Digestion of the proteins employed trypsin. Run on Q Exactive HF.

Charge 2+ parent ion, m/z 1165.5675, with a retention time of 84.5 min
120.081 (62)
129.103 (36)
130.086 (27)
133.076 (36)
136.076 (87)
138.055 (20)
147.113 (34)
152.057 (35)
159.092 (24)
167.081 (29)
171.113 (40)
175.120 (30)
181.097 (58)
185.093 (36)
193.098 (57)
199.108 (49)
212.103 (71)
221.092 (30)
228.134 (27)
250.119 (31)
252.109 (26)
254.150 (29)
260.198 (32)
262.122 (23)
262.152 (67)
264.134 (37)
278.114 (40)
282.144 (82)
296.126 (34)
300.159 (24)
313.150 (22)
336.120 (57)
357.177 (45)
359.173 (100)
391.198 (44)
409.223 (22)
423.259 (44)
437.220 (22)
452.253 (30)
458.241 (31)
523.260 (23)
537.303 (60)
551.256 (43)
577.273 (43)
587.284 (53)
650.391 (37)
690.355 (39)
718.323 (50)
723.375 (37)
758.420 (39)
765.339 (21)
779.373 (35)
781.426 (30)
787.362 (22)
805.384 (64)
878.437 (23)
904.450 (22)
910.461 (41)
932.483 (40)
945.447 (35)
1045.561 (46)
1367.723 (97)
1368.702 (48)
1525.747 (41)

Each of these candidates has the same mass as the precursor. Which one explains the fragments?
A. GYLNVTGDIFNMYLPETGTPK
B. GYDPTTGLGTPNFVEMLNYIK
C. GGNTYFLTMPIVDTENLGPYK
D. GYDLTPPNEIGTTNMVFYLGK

Candidate B: GYDPTTGLGTPNFVEMLNYIK.

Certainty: 99%
Peak assignments:
120.081,F immonium
129.103,y1-H2O
130.086,y1-NH3
136.076,Y immonium
147.113,y1
193.098,a2
221.092,b2
228.134,internal-GLG
260.198,y2
313.150,internal-TPN
336.120,b3
357.177,internal-PTTG
359.173,internal-PNF
391.198,internal-LNY
423.259,y3
458.241,internal-PNFV
537.303,y4
587.284,internal-PNFVE
650.391,y5
718.323,internal-PNFVEM
781.426,y6
787.362,b8-H2O
805.384,b8
910.461,y7
945.447,b10-H2O
1367.723,y11
1525.747,y13